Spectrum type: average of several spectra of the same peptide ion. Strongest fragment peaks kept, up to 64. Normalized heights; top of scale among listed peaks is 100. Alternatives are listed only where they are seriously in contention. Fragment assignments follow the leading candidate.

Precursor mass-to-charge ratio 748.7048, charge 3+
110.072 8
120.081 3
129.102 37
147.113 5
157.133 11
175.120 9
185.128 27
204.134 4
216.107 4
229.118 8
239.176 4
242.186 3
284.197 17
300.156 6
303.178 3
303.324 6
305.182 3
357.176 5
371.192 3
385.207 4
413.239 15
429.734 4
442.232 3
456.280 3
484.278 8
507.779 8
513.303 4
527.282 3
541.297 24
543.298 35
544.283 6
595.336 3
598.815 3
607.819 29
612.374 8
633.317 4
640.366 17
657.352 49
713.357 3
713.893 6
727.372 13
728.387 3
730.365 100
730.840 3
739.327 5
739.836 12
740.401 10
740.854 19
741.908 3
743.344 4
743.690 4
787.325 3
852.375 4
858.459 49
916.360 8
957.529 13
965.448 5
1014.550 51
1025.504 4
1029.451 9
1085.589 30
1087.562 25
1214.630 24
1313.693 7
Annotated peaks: 147.113 is y1, 204.134 is y2, 305.182 is y3, 1087.562 is y11, 544.283 is y11^2, 1025.504 is y19^2, 787.325 is b7, 916.360 is b8, 1029.451 is b9, 129.102 is y1-H2O, 852.375 is b8-CH4SO, 965.448 is b9-CH4SO, 727.372 is prec-CH4SO^3, 110.072 is immonium H
Assignment: HGM[+15.9949]M[+15.9949]ANIEIKPTTDTGPLTGK
Probability correct: 0.90
PTMs: oxidation on M3 and oxidation on M4
Elemental formula: C94H158N26O33S2
Explained intensity: 16%
Bonds covered: 8 of 20
Residues whose order the peaks leave open: H1-G2, M3-I7, P11-L18

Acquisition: The sample under study is from Escherichia coli. Which fragmentation method? HCD.